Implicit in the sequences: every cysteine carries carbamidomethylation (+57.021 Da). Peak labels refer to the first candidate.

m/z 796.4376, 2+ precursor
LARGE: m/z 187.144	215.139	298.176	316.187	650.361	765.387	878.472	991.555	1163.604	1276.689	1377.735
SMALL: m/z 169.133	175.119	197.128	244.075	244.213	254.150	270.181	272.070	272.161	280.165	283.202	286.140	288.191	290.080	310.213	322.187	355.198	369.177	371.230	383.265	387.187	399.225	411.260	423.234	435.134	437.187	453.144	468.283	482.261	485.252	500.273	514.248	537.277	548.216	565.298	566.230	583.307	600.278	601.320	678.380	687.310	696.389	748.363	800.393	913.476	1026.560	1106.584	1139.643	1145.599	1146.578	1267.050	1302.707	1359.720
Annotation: {"175.119": "y1", "322.187": "y2", "423.234": "y3", "537.277": "y4", "650.361": "y5", "765.387": "y6", "878.472": "y7", "991.555": "y8", "1106.584": "y9", "1163.604": "y10", "1276.689": "y11", "1377.735": "y12", "215.139": "b2", "316.187": "b3", "601.320": "b6", "748.363": "y6-NH3", "1145.599": "y10-H2O", "1146.578": "y10-NH3", "1359.720": "y12-H2O", "197.128": "b2-H2O", "298.176": "b3-H2O", "411.260": "b4-H2O", "468.283": "b5-H2O", "583.307": "b6-H2O", "696.389": "b7-H2O", "187.144": "a2", "288.191": "a3", "254.150": "int. TIG-H2O", "272.161": "int. TIG", "286.140": "int. IGD", "387.187": "int. TIGD", "399.225": "int. IGDL"}
ID: TLTIGDLIDLNTFR
Conf.: 0.99
Modifications: none
Monoisotopic mass: 1590.8617 Da
Intensity explained: 84%
Bonds covered: 12 of 13
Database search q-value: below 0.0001
Source protein: ethanolamine kinase (EHI_152340, C4LSS1)
Position in protein: 159-172
Organism: Entamoeba histolytica
Stretches of unproven order: T1-L2

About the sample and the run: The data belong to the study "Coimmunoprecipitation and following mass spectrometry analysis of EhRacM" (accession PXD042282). Sampled organism(s): Entamoeba histolytica HM-1:IMSS. The study asks which proteins bind the Rho small GTPase EhRacM, a negative regulator of macropinocytosis in Entamoeba histolytica. HA-tagged EhRacM and an empty HA vector (mock) were expressed in trophozoites, crosslinked, and immunoprecipitated with anti-HA. Three independent co-IP pairs were analysed by shotgun proteomics. Experimental condition: strain: HM-1:IMSS; material: trophozoites; genotype: empty vector (pEhEx-HA mock); treatment: DSP crosslinking; medium: BIS medium; extract: anti-HA co-immunoprecipitation eluate. Proteins were proteolysed with trypsin. Tandem mass spectra were obtained on Orbitrap Fusion Lumos.